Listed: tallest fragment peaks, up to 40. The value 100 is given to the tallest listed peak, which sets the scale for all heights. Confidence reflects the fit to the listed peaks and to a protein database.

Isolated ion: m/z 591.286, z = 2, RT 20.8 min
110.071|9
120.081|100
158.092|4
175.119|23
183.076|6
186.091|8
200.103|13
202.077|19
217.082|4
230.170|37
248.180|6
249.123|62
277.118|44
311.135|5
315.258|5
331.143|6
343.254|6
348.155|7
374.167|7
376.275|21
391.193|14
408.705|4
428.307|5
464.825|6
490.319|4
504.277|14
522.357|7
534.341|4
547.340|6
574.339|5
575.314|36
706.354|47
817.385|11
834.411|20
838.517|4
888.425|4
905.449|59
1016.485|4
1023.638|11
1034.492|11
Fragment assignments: 175.119 y1, 391.193 y3, 504.277 y4, 575.314 y5, 706.354 y6, 834.411 y7, 905.449 y8, 1034.492 y9, 277.118 b2, 348.155 b3, 158.092 y1-NH3, 374.167 y3-NH3, 817.385 y7-NH3, 408.705 y7-H2O++, 888.425 y8-NH3, 1016.485 y9-H2O, 249.123 a2, 200.103 int(AQ), 217.082 int(SE), 331.143 int(AQM), 120.081 imm. F
Sequence: FEAQMALSER
Conf.: 99%
Mods: none
Chemical formula: C50H80N14O17S
Intensity explained: 74%
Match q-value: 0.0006
Source protein: Lysine--tRNA ligase (lysS, A0AAD0YZA9)

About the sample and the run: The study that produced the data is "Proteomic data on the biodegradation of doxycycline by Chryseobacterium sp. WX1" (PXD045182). The specimen is from Chryseobacterium sp. P567. Conditions of this sample: strain: WX1; material: cells; time: 24 h; medium: doxycycline degradation medium. The peptides come from proteins digested with trypsin. Setup: Orbitrap Exploris 480, HCD.